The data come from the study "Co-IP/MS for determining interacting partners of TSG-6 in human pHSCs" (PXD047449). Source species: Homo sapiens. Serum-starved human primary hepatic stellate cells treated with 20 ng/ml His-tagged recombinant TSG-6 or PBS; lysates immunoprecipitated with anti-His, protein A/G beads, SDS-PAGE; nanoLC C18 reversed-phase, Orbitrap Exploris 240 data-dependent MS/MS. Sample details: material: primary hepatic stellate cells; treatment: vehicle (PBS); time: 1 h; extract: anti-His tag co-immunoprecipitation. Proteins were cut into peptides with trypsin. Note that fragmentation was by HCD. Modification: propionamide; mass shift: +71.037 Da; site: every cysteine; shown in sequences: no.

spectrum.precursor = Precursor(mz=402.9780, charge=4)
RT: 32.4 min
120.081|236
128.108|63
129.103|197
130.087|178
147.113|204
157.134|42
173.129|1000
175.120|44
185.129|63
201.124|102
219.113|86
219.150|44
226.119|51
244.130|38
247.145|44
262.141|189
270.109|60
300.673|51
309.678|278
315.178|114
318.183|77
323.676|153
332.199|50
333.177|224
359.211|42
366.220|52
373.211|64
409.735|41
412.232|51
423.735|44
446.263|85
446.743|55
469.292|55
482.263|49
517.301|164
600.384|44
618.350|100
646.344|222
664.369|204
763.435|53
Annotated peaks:
147.113: y(1)
262.141: y(2)
333.177: y(3)
446.263: y(4)
517.301: y(5)
664.369: y(6)
763.435: y(7)
201.124: b(2)
423.735: b(8)^2
129.103: y(1)-18
130.087: y(1)-17
244.130: y(2)-18
173.129: a(2)
157.134: internal AI-28
185.129: internal AI
219.113: internal FA
219.150: internal VF-28
247.145: internal VF
315.178: internal GTR
318.183: internal VFA
332.199: internal FAI
412.232: internal GTRP
120.081: imm. F
Best candidate: SLGTRPPHVFAIADK (0.99)
Formula: C73H117N21O20 | Theoretical neutral mass: 1607.8784 Da | Precursor mass error: +2.8 ppm | Share of listed intensity explained: 71% | Bond coverage: 8 of 14 | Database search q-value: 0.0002 | Source protein: Unconventional myosin-VI (MYO6, Q9UM54) | Position in protein: 119-133 | Organism: Homo sapiens